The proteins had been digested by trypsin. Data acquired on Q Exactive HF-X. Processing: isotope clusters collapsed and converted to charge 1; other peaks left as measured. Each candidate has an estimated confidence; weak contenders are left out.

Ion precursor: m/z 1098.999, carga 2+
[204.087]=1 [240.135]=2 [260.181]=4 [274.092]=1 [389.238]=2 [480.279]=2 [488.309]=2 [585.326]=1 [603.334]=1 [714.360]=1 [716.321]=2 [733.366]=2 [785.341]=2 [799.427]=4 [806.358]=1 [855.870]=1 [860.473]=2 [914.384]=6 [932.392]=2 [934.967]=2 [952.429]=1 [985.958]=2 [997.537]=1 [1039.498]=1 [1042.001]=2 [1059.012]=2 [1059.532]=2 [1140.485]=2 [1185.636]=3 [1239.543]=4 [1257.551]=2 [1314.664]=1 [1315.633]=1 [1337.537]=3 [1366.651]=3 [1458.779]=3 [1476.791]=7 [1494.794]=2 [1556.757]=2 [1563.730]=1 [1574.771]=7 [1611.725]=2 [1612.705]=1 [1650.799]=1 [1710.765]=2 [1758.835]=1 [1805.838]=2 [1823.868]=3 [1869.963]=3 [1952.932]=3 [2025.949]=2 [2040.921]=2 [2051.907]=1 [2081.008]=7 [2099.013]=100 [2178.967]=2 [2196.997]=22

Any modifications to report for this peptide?
Yes, the peptide has phosphorylation on S7.

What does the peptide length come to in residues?
Number of residues: 18.

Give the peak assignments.
| m/z | ion |
|---|---|
| 389.238 | y(3) +IEK |
| 488.309 | y(4) +V |
| 603.334 | y(5) +D |
| 860.473 | y(7) +KE |
| 1185.636 | y(10) +PEV |
| 1314.664 | y(11) +E |
| 716.321 | b(6) |
| 1337.537 | b(11) |
| 585.326 | y(5)-H2O |
| 714.360 | y(6)-H2O |
| 934.967 | y(16)-H3PO4(2+) |
| 785.341 | b(7)-H3PO4 |
| 914.384 | b(8)-H3PO4 |
| 1140.485 | b(10)-H3PO4 |
| 1239.543 | b(11)-H3PO4 |
| 1611.725 | b(14)-H3PO4 |
| 806.358 | b(14)-H3PO4(2+) |
| 1710.765 | b(15)-H3PO4 |
| 1823.868 | b(16)-H3PO4 |
| 952.429 | b(16)-H2O(2+) |
| 1952.932 | b(17)-H3PO4 |
| 2196.997 | parent |

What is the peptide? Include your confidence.
TEAREES[Phospho]EPEVKEDVIEK
Conf.: 0.98

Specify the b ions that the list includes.
b6 and b11.

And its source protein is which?
Microtubule-associated protein 1A (MAP1A, P78559), residues 638 to 655.